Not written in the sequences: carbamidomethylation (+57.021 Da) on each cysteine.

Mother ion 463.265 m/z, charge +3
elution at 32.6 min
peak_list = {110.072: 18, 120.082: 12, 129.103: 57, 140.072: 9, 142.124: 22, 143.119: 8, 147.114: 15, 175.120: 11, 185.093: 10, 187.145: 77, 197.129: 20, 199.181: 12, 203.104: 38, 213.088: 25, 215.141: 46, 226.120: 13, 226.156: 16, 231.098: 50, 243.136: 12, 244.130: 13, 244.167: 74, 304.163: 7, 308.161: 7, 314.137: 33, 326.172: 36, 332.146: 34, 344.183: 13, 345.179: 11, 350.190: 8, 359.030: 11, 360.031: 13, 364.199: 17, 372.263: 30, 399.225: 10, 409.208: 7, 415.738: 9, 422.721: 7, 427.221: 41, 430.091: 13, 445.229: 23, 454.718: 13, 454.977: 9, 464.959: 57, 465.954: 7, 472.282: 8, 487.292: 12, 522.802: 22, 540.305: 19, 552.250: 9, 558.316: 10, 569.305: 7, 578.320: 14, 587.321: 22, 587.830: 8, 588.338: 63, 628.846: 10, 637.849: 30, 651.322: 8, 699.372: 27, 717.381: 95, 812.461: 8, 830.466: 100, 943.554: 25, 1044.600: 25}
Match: ITETIIETDKPK
P(correct): 99%
Runners-up: none found
Mods: none; Calculated mass: 1386.7606 Da; Bonds covered: 11 of 11; Measured neutral mass: 1386.773 Da
Annotation: 147.114 [y1], 244.167 [y2], 372.263 [y3], 487.292 [y4], 588.338 [y5], 717.381 [y6], 830.466 [y7], 415.738 [y7++], 943.554 [y8], 472.282 [y8++], 1044.600 [y9], 522.802 [y9++], 587.321 [y10++], 637.849 [y11++], 215.141 [b2], 344.183 [b3], 445.229 [b4], 558.316 [b5], 129.103 [y1-H2O], 226.156 [y2-H2O], 699.372 [y6-H2O], 350.190 [y6-H2O++], 812.461 [y7-H2O], 578.320 [y10-H2O++], 628.846 [y11-H2O++], 197.129 [b2-H2O], 326.172 [b3-H2O], 427.221 [b4-H2O], 540.305 [b5-H2O], 187.145 [a2], 203.104 [int. TE-CO], 213.088 [int. TE-H2O], 231.098 [int. TE], 243.136 [int. IE], 244.130 [int. DK], 314.137 [int. TET-H2O], 332.146 [int. TET], 345.179 [int. TDK]

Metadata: The sample analysed here came from Homo sapiens. Note that fragmentation was by HCD.